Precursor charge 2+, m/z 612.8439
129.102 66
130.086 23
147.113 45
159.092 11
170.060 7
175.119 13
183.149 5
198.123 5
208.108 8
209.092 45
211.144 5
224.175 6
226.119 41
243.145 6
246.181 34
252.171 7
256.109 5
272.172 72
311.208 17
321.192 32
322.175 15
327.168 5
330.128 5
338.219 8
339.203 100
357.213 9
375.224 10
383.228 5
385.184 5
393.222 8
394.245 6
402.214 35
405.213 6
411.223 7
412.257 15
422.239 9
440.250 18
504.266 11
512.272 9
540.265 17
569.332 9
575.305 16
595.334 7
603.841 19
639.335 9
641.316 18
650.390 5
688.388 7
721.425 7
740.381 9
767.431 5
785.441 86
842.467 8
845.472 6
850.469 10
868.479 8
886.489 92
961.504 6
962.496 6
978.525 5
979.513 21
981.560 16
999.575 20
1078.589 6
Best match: N[-17.0265]KITPLAEEVK
Probability correct: 75%
Neutral mass: 1223.673 Da
Annotated peaks: {"129.102": "y1-H2O", "130.086": "y1-NH3", "147.113": "y1", "183.149": "PL-CO internal", "198.123": "a2", "208.108": "b2-H2O", "209.092": "b2-NH3", "211.144": "PL internal", "226.119": "b2", "246.181": "y2", "311.208": "a3", "321.192": "b3-H2O", "322.175": "b3-NH3", "330.128": "AEE internal", "339.203": "b3", "357.213": "y3-H2O", "375.224": "y3", "383.228": "TPLA internal", "393.222": "y7^2", "411.223": "PLAE internal", "412.257": "a4", "422.239": "b4-H2O", "440.250": "b4", "504.266": "y4", "540.265": "PLAEE internal", "575.305": "y5", "603.841": "prec-H2O^2", "639.335": "PLAEEV internal", "650.390": "b6", "688.388": "y6", "721.425": "b7", "767.431": "y7-H2O", "785.441": "y7", "850.469": "b8", "868.479": "y8-H2O", "886.489": "y8", "961.504": "b9-H2O", "979.513": "b9", "981.560": "y9-H2O", "999.575": "y9", "1078.589": "b10"}

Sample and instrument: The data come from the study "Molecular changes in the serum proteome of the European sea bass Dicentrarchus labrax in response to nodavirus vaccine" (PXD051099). Sample from Dicentrarchus labrax. Experimental condition: material: blood serum. enzyme=trypsin. Acquired on Orbitrap Exploris 480.